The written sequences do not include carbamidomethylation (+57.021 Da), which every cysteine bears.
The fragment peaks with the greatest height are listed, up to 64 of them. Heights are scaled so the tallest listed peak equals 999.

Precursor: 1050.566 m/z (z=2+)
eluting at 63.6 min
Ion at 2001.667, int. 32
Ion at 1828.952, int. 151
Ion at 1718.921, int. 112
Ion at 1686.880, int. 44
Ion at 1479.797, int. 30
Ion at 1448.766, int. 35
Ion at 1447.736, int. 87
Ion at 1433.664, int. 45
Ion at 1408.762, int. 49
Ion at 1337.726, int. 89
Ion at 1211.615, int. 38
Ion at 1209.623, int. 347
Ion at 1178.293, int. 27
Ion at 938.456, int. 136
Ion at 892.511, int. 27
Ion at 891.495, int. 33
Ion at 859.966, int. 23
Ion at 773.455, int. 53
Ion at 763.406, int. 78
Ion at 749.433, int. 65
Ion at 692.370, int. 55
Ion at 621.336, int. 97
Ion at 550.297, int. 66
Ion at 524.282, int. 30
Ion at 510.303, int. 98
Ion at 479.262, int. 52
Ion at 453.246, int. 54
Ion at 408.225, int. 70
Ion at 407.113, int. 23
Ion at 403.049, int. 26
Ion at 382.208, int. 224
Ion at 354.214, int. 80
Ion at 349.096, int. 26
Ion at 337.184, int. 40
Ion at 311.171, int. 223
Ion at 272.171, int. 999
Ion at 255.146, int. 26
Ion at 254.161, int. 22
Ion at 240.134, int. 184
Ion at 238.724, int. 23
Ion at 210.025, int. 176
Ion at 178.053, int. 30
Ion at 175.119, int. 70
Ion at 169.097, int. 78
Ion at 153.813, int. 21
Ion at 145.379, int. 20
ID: AAPAAPAAAAKPPVNTVAGSDPR - near certain
Modifications: none
Elemental formula: C91H150N28O29
Protein match: Dihydrolipoamide acetyltransferase component of pyruvate dehydrogenase complex (LtaPh_2825000, A0A640KLE9)
Protein's organism: Leishmania tarentolae
Observed mass: 2099.117 Da
Order not fixed by the main ion series: A1-P3, P12-D21
Labelled peaks: 169.10 [int(AP)] | 175.12 [y1] | 240.13 [b3] | 254.16 [y2-H2O] | 255.15 [y2-NH3] | 272.17 [y2] | 311.17 [b4] | 337.18 [int(PAAP)] | 354.21 [a5] | 382.21 [b5] | 408.23 [int(PPVN)] | 479.26 [b6] | 510.30 [int(PAAAAK)] | 550.30 [b7] | 621.34 [b8] | 692.37 [b9] | 763.41 [b10] | 859.97 [y18^2+] | 891.50 [b11] | 1209.62 [y12] | 1337.73 [y13] | 1408.76 [y14] | 1479.80 [y15] | 1718.92 [y18] | 1828.95 [b21]

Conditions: Species in the dataset: Leishmania tarentolae and Trypanosoma cruzi cruzi. Protease used: trypsin. The instrument was Q Exactive, and the fragmentation method was HCD.